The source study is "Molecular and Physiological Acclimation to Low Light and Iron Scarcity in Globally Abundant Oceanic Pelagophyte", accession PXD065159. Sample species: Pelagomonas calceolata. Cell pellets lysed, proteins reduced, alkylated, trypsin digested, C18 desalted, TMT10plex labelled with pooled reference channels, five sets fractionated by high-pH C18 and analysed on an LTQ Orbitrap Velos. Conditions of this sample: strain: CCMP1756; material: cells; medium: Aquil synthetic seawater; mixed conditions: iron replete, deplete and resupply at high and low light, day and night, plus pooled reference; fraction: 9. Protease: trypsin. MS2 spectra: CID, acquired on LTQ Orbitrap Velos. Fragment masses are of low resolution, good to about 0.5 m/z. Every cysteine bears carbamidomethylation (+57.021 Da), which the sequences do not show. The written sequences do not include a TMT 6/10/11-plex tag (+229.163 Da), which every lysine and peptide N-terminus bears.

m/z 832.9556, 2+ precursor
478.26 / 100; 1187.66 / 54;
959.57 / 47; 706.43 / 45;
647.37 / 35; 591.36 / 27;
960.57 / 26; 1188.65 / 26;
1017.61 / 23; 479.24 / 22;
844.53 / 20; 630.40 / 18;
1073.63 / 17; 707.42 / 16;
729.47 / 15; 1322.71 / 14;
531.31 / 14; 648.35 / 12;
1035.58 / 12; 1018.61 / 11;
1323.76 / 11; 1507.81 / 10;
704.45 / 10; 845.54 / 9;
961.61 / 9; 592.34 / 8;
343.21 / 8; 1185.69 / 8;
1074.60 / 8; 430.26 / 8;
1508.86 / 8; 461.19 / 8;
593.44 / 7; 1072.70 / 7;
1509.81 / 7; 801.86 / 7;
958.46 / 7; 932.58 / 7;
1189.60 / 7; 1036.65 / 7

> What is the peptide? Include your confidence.
LSTVVDDIDFGVR (prob. 99%)

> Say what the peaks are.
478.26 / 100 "y4"; 1187.66 / 54 "b9";
959.57 / 47 "b7"; 706.43 / 45 "y6";
647.37 / 35 "?"; 591.36 / 27 "?";
960.57 / 26 "b7 M+1"; 1188.65 / 26 "b9 M+1";
1017.61 / 23 "y9-H2O"; 479.24 / 22 "y4 M+1";
844.53 / 20 "b6"; 630.40 / 18 "b4";
1073.63 / 17 "?"; 707.42 / 16 "y6 M+1";
729.47 / 15 "b5"; 1322.71 / 14 "y12";
531.31 / 14 "b3"; 648.35 / 12 "?";
1035.58 / 12 "y9"; 1018.61 / 11 "y9-H2O M+1";
1323.76 / 11 "y12 M+1"; 1507.81 / 10 "?";
704.45 / 10 "?"; 845.54 / 9 "b6 M+1";
961.61 / 9 "?"; 592.34 / 8 "?";
343.21 / 8 "b1"; 1185.69 / 8 "?";
1074.60 / 8 "?"; 430.26 / 8 "b2";
1508.86 / 8 "?"; 461.19 / 8 "y4-NH3";
593.44 / 7 "?"; 1072.70 / 7 "b8";
1509.81 / 7 "?"; 801.86 / 7 "?";
958.46 / 7 "?"; 932.58 / 7 "?";
1189.60 / 7 "?"; 1036.65 / 7 "y9 M+1"

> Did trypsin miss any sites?
No missed cleavages.

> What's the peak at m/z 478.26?
m/z 478.26 is assigned as y4, that is, the last 4 residues (FGVR), charge 1+.